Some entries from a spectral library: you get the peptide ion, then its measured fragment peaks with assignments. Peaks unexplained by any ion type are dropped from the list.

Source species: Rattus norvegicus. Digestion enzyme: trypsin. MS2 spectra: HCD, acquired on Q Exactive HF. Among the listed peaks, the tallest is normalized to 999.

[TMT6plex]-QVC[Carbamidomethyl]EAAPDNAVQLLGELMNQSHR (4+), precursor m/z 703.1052
102.055	742	imm E
175.120	228	y1
230.171	756	whole tag
358.229	393	b1
457.297	784	b2
617.328	431	b3
641.313	431	y5
772.353	351	y6
817.406	999	b5
885.432	242	y7
888.445	718	b6
961.488	486	y17 2+
1071.505	966	y9
1184.586	452	y10
1297.671	245	y11
1425.736	291	y12
Estimated probability: 99%

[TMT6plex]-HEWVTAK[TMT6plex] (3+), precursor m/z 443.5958
102.055	96	imm E
110.072	522	imm H
159.092	714	imm W
230.171	488	whole tag
248.640	92	b2 2+
332.677	58	b3-H2O 2+
341.680	321	b3 2+
367.229	297	b1
376.276	693	y1
391.217	77	b4 2+
447.314	527	y2
468.275	55	a2
496.273	708	b2
548.362	999	y3
647.433	111	y4
654.355	105	a3
682.353	358	b3
Estimated probability: 99%

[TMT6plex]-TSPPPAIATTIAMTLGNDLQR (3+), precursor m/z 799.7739
175.120	291	y1
230.170	229	whole tag
303.180	115	y2
418.250	115	b2
645.329	212	y5
702.354	999	y6
780.449	702	b6
815.438	319	y7
893.532	322	b7
916.484	466	y8
964.572	257	b8
1047.524	541	y9
1065.625	90	b9
1101.550	87	y10-NH3
1118.564	715	y10
1231.631	204	y11
Estimated probability: 99%

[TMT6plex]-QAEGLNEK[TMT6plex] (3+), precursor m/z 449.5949
102.055	269	imm E
230.171	662	whole tag
358.227	91	b1
376.276	999	y1
429.268	383	b2
487.308	110	y2-H2O
505.319	173	y2
558.307	132	b3
597.319	104	b4-H2O
602.333	187	y3-NH3
615.327	540	b4
619.359	165	y3
728.417	81	b5
Estimated probability: 99%

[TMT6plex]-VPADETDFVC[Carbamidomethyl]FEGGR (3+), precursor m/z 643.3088
102.056	164	imm E
120.081	999	imm F
133.043	129	imm C(cam)
158.093	51	y1-NH3
175.120	112	y1
217.081	78	internal TD
230.171	133	whole tag
232.141	34	y2
245.078	58	internal DE
280.112	79	internal C[Carbamidomethyl]F-CO
284.124	53	internal PAD
289.162	259	y3
301.243	94	a1
308.107	54	internal C[Carbamidomethyl]F
329.239	439	b1
363.156	34	y6 2+
413.168	28	internal PADE
418.205	168	y4
437.153	40	internal C[Carbamidomethyl]FE
497.332	143	b3
565.273	312	y5
612.357	445	b4
629.242	76	internal PADETD
708.279	68	y6-NH3
725.304	855	y6
741.400	242	b5
824.373	289	y7
842.448	44	b6
939.460	32	b7-H2O
957.473	581	b7
971.438	160	y8
1086.473	114	y9
1104.537	131	b8
1203.607	35	b9
Estimated probability: 99%

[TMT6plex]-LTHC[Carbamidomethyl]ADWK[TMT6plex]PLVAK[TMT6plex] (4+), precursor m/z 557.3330
110.072	999	imm H
133.043	286	imm C(cam)
159.092	178	imm W
230.170	981	whole tag
371.200	237	b4 2+
376.277	878	y1
444.301	237	b2
447.314	643	y2
464.233	397	b6 2+
490.939	323	b8 3+
546.383	865	y3
581.362	447	b3
650.432	262	y7 2+
743.465	239	y9 2+
756.520	616	y5
Estimated probability: 99%